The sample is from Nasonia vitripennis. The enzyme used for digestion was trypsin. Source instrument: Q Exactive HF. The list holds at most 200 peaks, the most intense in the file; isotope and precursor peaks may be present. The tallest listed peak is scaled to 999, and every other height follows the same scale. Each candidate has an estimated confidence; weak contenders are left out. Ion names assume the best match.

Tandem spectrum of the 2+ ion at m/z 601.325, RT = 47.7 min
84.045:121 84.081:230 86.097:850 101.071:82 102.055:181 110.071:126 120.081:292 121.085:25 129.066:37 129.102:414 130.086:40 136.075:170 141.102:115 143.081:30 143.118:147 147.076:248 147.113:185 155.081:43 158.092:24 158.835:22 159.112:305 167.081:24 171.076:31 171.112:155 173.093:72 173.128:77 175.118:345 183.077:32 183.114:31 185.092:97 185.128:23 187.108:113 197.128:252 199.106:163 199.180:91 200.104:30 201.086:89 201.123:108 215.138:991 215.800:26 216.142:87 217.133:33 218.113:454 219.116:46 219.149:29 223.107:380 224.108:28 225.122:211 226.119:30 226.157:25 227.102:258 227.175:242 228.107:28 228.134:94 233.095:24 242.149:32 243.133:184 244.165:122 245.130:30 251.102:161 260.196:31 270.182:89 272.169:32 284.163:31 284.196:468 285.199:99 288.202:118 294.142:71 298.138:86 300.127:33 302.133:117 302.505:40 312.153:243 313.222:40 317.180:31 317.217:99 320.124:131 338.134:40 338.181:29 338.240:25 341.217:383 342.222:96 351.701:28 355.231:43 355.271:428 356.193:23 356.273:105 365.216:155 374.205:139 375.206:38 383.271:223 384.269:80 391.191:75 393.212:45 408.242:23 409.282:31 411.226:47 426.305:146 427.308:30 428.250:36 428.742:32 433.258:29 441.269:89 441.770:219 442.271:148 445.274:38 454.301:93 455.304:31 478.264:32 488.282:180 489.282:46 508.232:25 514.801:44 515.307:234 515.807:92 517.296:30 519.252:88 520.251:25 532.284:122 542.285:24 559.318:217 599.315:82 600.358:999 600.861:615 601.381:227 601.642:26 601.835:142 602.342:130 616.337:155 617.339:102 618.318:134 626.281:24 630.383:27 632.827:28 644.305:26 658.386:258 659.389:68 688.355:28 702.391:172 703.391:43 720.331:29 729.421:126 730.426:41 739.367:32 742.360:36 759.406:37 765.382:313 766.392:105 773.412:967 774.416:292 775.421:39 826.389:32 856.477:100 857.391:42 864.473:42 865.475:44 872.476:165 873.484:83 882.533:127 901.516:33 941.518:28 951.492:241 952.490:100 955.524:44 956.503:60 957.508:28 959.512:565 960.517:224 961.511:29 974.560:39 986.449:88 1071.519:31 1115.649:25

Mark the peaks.
84.05 (imm. E-H2O) | 84.08 (imm. K-NH3) | 86.10 (imm. L/I) | 101.07 (imm. Q) | 102.06 (a1) | 129.10 (y1-H2O) | 130.09 (y1-NH3) | 147.11 (y1) | 215.14 (a2) | 216.14 (a2+i) | 225.12 (b2-H2O) | 243.13 (b2) | 260.20 (y2) | 300.13 (internal-NQG) | 302.13 (internal-SVD) | 312.15 (b3-H2O) | 317.22 (y3) | 411.23 (b4-H2O) | 428.25 (y4-NH3) | 445.27 (y4) | 559.32 (y5) | 658.39 (y6) | 659.39 (y6+i) | 773.41 (y7) | 774.42 (y7+i) | 775.42 (y7+2i) | 872.48 (y8) | 873.48 (y8+i) | 959.51 (y9) | 960.52 (y9+i) | 961.51 (y9+2i)

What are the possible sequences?
ELSVDVNQGLK (prob. 0.99)
Further peaks fit a co-eluting peptide: EMSPELAIDAK, 2+, precursor 602.30. Ions: 517.30 (y5) | 630.38 (y6) | 856.48 (y8) | 986.45 (b9)